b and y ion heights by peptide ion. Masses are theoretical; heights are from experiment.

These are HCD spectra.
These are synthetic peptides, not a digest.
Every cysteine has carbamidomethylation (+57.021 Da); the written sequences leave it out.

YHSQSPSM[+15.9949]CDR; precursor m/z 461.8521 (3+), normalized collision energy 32
175.119 , 33 = y1
225.592 , 4 = y3++
290.146 , 14 = y2
299.110 , 4 = y4++
301.130 , 100 = b2
302.130 , 20 = b5++
350.656 , 4 = b6++
388.162 , 21 = b3
391.152 , 36 = y6++
394.172 , 4 = b7++
434.668 , 4 = y7++
450.177 , 77 = y3
516.220 , 16 = b4
597.212 , 43 = y4
603.252 , 58 = b5
684.244 , 59 = y5
781.297 , 19 = y6
787.337 , 4 = b7

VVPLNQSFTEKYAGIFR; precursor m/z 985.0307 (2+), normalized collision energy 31
175.119 , 2 = y1
199.144 , 3 = b2
296.197 , 1 = b3
322.187 , 2 = y2
492.293 , 5 = y4
563.330 , 4 = y5
726.393 , 8 = y6
780.894 , 18 = y13++
837.436 , 8 = y14++
854.488 , 7 = y7
885.962 , 100 = y15++
935.497 , 6 = y16++
983.531 , 5 = y8
1084.579 , 11 = y9
1231.647 , 11 = y10
1318.679 , 17 = y11
1446.738 , 2 = y12
1560.781 , 3 = y13

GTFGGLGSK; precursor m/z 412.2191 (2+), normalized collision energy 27
147.113 , 4 = y1
159.076 , 27 = b2
231.140 , 1 = y5++
234.145 , 4 = y2
291.166 , 15 = y3
306.145 , 1 = b3
333.184 , 49 = y7++
363.166 , 2 = b4
383.708 , 3 = y8++
404.250 , 6 = y4
461.272 , 23 = y5
518.293 , 100 = y6
665.362 , 98 = y7
677.325 , 1 = b8

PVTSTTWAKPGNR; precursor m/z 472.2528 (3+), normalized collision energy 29
175.119 , 6 = y1
197.128 , 19 = b2
222.122 , 4 = y4++
286.169 , 1 = y5++
298.176 , 4 = b3
321.688 , 1 = y6++
346.183 , 1 = y3
414.727 , 3 = y7++
443.236 , 56 = y4
465.251 , 5 = y8++
515.775 , 7 = y9++
559.291 , 16 = y10++
571.331 , 10 = y5
587.304 , 3 = b6
609.815 , 100 = y11++
642.368 , 12 = y6
659.349 , 33 = y12++
773.383 , 7 = b7
828.448 , 6 = y7
929.495 , 2 = y8
1030.543 , 1 = y9

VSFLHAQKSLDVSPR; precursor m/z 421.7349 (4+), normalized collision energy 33
175.119 , 37 = y1
187.108 , 17 = b2
272.172 , 43 = y2
359.204 , 38 = y3
413.226 , 54 = y11+++
450.921 , 22 = y12+++
451.259 , 40 = y8++
458.272 , 85 = y4
528.955 , 22 = y14+++
550.807 , 26 = y10++
573.299 , 100 = y5
619.336 , 84 = y11++
675.878 , 33 = y12++
686.383 , 57 = y6
773.415 , 59 = y7
901.510 , 18 = y8
1029.569 , 9 = y9
1100.606 , 18 = y10

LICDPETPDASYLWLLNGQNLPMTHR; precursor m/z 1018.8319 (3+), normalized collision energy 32
175.119 , 21 = y1
227.175 , 41 = b2
312.178 , 13 = y2
387.206 , 18 = b3
413.226 , 12 = y3
502.233 , 16 = b4
544.266 , 5 = y4
584.288 , 2 = y10++
640.830 , 3 = y11++
641.319 , 100 = y5
697.372 , 3 = y12++
728.328 , 4 = b6
754.403 , 15 = y6
790.412 , 3 = y13++
829.376 , 9 = b7
868.446 , 19 = y7
928.485 , 3 = y15++
972.001 , 1 = y16++
996.504 , 8 = y8
1007.520 , 4 = y17++
1053.526 , 33 = y9
1113.560 , 17 = y19++
1164.084 , 6 = y20++
1167.569 , 45 = y10
1199.525 , 3 = b11
1228.605 , 2 = y21++
1277.131 , 16 = y22++
1280.653 , 33 = y11
1362.588 , 3 = b12
1393.737 , 22 = y12
1475.672 , 3 = b13
1579.816 , 18 = y13
1692.900 , 6 = y14
1855.964 , 2 = y15
1942.996 , 2 = y16

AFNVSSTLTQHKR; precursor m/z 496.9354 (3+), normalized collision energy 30
175.119 , 14 = y1
219.113 , 27 = b2
303.214 , 7 = y2
333.156 , 19 = b3
335.193 , 3 = y5++
391.735 , 6 = y6++
432.224 , 2 = b4
440.273 , 9 = y3
442.259 , 13 = y7++
485.775 , 23 = y8++
529.291 , 100 = y9++
568.331 , 9 = y4
578.825 , 41 = y10++
635.847 , 87 = y11++
669.379 , 21 = y5
782.463 , 12 = y6
883.511 , 11 = y7
970.543 , 14 = y8
1057.575 , 33 = y9

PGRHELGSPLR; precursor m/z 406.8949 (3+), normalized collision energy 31
155.081 , 1 = b2
175.119 , 24 = y1
193.132 , 11 = y3++
224.624 , 19 = b4++
236.648 , 2 = y4++
288.203 , 5 = y2
289.146 , 63 = b5++
311.183 , 12 = b3
345.688 , 27 = b6++
374.198 , 11 = b7++
385.256 , 38 = y3
417.714 , 16 = b8++
448.242 , 23 = b4
454.751 , 4 = y8++
466.241 , 3 = b9++
472.288 , 17 = y4
529.309 , 100 = y5
532.802 , 3 = y9++
561.312 , 78 = y10++
577.284 , 24 = b5
642.393 , 30 = y6
690.368 , 2 = b6
747.390 , 5 = b7
771.436 , 5 = y7
834.422 , 3 = b8
908.495 , 3 = y8